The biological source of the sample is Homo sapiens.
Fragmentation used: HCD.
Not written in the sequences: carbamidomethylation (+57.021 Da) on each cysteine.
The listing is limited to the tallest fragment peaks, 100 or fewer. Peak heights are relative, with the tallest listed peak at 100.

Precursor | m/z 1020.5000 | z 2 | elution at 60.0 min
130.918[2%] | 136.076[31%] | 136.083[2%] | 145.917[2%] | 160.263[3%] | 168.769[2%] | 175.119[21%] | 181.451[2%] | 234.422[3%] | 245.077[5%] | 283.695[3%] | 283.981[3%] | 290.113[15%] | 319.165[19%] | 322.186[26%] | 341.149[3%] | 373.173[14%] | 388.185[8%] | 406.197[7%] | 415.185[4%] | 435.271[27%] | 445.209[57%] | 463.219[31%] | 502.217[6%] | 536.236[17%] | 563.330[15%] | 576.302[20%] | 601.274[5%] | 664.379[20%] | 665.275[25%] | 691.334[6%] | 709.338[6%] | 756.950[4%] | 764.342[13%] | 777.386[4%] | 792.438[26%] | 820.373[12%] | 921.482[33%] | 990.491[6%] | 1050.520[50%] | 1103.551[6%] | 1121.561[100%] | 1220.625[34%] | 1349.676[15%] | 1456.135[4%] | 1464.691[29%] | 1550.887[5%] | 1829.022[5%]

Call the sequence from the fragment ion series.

From precursor m/z 1020.5000 and charge 2+, the neutral mass comes to 2038.985 Da.

Here is the y series, read from the C-terminus and starting from water plus a proton (19.018):
y1 175.119: +156.101 = R
y2 322.186: +147.067 = F
y3 435.271: +113.085 = L/I
y4 563.330: +128.059 = Q
y5 664.379: +101.049 = T
y6 792.438: +128.059 = Q
y7 921.482: +129.044 = E
y8 1050.520: +129.038 = E
y9 1121.561: +71.041 = A
y10 1220.625: +99.064 = V
y11 1349.676: +129.051 = E
y12 1464.691: +115.015 = D
From the final y ion to the full peptide (MH+): 575.30 = an open gap

The b ladder begins at 1.007 (a proton) and is read from the N-terminus:
b? 319.165: +318.158 = an open gap
b? 406.197: +87.032 = S
b? 463.219: +57.022 = G
b? 576.302: +113.083 = L/I
b? 691.334: +115.032 = D
b? 820.373: +129.039 = E

Combined: [gap 318.158]SGLDEVAEEQTQLFR. These steps give only the mass of each gap. Each L may be isoleucine.

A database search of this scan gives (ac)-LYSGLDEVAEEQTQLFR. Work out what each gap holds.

318.158 Da is (ac)-LY, whose residues add up to 318.158.
Total: 2038.985 Da calculated, 2038.985 Da from the precursor.

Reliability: confident, 99%
Assignments:
136.08 → immonium Y
175.12 → y1
245.08 → DE internal
319.17 → b2
322.19 → y2
373.17 → SGLD internal
388.19 → b3-H2O
406.20 → b3
415.19 → GLDE internal
435.27 → y3
445.21 → b4-H2O
463.22 → b4
563.33 → y4
576.30 → b5
664.38 → y5
691.33 → b6
792.44 → y6
820.37 → b7
921.48 → y7
1050.52 → y8
1103.55 → y9-H2O
1121.56 → y9
1220.63 → y10
1349.68 → y11
1464.69 → y12